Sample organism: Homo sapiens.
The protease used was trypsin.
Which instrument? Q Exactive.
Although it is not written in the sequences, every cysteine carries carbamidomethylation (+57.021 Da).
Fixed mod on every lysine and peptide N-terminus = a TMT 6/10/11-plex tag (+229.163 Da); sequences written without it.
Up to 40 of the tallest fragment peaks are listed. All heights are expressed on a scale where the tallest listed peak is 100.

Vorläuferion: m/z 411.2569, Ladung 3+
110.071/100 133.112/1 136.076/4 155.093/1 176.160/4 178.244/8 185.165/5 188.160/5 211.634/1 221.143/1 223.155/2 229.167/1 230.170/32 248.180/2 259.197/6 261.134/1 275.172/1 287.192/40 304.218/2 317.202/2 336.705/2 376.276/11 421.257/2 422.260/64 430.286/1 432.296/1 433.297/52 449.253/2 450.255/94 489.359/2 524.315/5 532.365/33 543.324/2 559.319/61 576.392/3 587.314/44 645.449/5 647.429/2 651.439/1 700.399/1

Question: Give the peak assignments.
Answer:
- 110.071: imm H
- 450.255: b2
- 422.260: a2
- 559.319: a3
- 433.297: y2
- 587.314: b3
- 287.192: b1
- 532.365: y3
- 230.170: tag ion
- 376.276: y1
- 259.197: a1
- 645.449: y4
- 136.076: imm Y
- 700.399: b4

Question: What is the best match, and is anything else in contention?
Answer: {"GYHLVGK": "99%"}

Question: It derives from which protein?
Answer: C4b-binding protein beta chain (C4BPB, P20851), residues 52 to 58.

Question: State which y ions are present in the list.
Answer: y1, y2, y3 and y4.